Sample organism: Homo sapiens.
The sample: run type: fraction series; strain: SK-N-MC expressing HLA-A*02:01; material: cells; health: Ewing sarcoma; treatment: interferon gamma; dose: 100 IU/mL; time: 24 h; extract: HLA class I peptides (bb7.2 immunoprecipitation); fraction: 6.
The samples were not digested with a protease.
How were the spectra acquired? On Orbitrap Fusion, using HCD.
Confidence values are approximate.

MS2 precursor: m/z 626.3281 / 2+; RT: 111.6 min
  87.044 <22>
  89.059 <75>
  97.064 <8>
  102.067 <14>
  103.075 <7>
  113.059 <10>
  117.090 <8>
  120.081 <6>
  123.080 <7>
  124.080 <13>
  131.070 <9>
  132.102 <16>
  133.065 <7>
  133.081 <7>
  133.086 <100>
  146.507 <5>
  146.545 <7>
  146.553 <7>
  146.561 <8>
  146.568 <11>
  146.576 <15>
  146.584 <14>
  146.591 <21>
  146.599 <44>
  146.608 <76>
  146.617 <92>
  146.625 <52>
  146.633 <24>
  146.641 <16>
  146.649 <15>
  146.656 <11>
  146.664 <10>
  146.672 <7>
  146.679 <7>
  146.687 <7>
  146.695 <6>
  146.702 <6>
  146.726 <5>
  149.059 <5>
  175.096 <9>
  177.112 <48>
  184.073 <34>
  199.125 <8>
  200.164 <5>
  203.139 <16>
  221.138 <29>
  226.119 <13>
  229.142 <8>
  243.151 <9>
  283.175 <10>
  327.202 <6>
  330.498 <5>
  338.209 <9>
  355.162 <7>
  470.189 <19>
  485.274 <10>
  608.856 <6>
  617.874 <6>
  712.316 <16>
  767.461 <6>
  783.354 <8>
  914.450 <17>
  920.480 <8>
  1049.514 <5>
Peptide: [Gln->pyro-Glu]-QLLPQEDLEAL, good, 90%
Modifications: cyclisation to pyroglutamate on the N-terminus
Formula: C56H90N12O20
Monoisotopic mass: 1250.6394 Da
Precursor error: +1.8 ppm
From protein: Serine/threonine-protein phosphatase 2A 65 kDa regulatory subunit A alpha isoform (PPP2R1A, P30153)
Protein positions: 233-243
Neutral mass: 1250.642 Da
Peak labels: y8 (914.450), y1 (132.102), y2 (203.139), b3 (338.209), b8 (920.480), b9 (1049.514)